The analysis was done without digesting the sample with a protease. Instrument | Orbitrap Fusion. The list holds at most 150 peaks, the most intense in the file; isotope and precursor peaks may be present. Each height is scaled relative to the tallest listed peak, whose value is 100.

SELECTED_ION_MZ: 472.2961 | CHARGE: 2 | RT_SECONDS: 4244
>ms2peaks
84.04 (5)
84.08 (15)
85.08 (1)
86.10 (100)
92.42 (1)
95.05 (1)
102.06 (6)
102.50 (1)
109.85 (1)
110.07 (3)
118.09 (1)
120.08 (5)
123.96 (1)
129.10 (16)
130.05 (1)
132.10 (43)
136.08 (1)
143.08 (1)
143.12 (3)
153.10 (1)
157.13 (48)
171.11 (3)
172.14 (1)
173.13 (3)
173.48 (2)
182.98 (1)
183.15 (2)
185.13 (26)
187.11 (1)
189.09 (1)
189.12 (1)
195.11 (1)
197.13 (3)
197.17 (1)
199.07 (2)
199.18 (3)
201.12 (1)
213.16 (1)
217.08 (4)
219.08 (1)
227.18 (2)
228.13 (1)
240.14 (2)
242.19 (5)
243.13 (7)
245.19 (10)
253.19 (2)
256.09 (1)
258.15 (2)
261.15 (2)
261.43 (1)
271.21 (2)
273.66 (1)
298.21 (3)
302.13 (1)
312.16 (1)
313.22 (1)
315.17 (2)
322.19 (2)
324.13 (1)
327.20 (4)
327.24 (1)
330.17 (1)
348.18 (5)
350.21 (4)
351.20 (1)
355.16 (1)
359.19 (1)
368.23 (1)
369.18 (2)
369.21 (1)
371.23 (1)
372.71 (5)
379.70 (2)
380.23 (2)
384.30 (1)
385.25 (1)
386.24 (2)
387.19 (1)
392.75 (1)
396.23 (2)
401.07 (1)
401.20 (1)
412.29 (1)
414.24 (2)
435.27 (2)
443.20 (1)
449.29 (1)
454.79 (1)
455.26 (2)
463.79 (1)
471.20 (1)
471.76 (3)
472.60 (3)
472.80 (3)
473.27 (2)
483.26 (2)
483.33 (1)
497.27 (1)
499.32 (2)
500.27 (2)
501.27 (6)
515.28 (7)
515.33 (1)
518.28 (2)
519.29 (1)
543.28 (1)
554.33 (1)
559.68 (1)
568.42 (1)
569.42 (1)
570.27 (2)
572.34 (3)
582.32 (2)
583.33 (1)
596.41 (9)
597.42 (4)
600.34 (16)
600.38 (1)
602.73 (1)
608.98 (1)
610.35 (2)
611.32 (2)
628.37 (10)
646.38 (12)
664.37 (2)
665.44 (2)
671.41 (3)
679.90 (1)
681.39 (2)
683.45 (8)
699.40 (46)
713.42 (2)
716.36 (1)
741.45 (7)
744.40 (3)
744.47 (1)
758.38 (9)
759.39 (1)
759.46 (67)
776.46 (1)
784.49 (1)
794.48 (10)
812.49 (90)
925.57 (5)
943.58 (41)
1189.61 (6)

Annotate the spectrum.
y1 132.10
y2 261.15
y3 348.18
y5 518.28
y6 646.38
y7 759.46
y7++ 380.23
b2 185.13
b3 298.21
b5 483.33
b6 596.41
b7 683.45
b8 812.49
y2-H2O 243.13
y3-H2O 330.17
y5-H2O 500.27
y6-H2O 628.37
y7-H2O 741.45
y7-H2O++ 371.23
b7-H2O 665.44
b8-H2O 794.48
a2 157.13
a6 568.42
a8 784.49
p 943.58
int. GL-CO 143.12
int. GL 171.11
int. LS-CO 173.13
int. SE-CO 189.09
int. SE-H2O 199.07
int. IL-CO 199.18
int. LS 201.12
int. SE 217.08
int. IL 227.18
int. GLS-H2O 240.14
int. LK 242.19
int. GLS 258.15
int. KGLS 386.24
int. GLSE 387.19
int. ILKG 412.29
imm. E-H2O 84.04
imm. K-NH3 84.08
imm. L/I 86.10
imm. E 102.06
imm. K-NH3 iso1 85.08
y5 iso1 519.29
a6 iso1 569.42
b6 iso1 597.42

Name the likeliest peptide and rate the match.
AILKGLSEL - 99%